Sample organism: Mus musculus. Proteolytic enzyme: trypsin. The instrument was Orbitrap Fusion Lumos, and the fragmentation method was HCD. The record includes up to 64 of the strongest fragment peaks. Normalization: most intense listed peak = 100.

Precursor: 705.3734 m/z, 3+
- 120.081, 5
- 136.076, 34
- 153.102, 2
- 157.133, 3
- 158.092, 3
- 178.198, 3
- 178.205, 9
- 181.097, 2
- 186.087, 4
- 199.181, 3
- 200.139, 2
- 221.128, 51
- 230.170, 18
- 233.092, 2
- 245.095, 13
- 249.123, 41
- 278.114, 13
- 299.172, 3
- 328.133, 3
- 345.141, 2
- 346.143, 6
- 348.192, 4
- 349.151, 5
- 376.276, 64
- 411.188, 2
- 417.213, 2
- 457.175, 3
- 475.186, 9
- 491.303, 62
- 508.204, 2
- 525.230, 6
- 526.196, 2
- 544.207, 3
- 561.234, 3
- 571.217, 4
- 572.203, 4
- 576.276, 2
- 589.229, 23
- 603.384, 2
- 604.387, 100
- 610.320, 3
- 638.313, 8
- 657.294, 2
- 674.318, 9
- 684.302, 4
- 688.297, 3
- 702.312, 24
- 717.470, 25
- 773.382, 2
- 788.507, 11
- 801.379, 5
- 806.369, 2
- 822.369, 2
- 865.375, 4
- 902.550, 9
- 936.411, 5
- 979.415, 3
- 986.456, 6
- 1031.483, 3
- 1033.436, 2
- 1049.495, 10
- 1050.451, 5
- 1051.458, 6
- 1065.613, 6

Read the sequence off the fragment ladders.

Since the precursor at m/z 705.3734 has charge 3+, its neutral mass is 2113.098 Da.

y ladder from the C-terminus, baseline water + proton = 19.018:
y1 376.276: +357.258 = K(+229.16)
y2 491.303: +115.027 = D
y3 604.387: +113.084 = L/I
y4 717.470: +113.083 = L/I
y5 788.507: +71.037 = A
y6 902.550: +114.043 = N
y7 1065.613: +163.063 = Y
Taking the last y ion from MH+ leaves 1048.49 = a stretch of undetermined residues

b ladder, starting at 1.007 for a proton, read from the N-terminus:
b2 249.123: +248.116 = perhaps F + T (order unknown)
b3 348.192: +99.069 = V
b(n) 822.369: +474.177 = a stretch of undetermined residues
b(n) 936.411: +114.042 = N
b(n) 1049.495: +113.084 = L/I

These singly charged ions give only part of the sequence: [gap 248.116]V[gap 474.177]NLYNALLDK[TMT6plex]. I and L are not distinguished.

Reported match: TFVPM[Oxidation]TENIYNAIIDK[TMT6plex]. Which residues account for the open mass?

Gap 248.116 -> TF (248.116)
Gap 474.177 -> PM[Oxidation]TE (474.178)
The whole peptide comes to 2113.097 Da, against 2113.098 measured.

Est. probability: 0.95
Assignments:
* 376.276 = y1
* 491.303 = y2
* 604.387 = y3
* 717.470 = y4
* 788.507 = y5
* 902.550 = y6
* 1065.613 = y7
* 249.123 = b2
* 348.192 = b3
* 822.369 = b7
* 936.411 = b8
* 1049.495 = b9
* 1031.483 = b9-H2O
* 221.128 = a2
* 158.092 = int(NA-CO)
* 186.087 = int(NA)
* 245.095 = int(PM[Oxidation])
* 278.114 = int(YN)
* 299.172 = int(NAI)
* 328.133 = int(PM[Oxidation]T-H2O)
* 345.141 = int(TEN)
* 346.143 = int(PM[Oxidation]T)
* 349.151 = int(YNA)
* 475.186 = int(PM[Oxidation]TE)
* 589.229 = int(PM[Oxidation]TEN)
* 702.312 = int(PM[Oxidation]TENI)
* 120.081 = Imm-F
* 136.076 = Imm-Y
* 230.170 = tag ion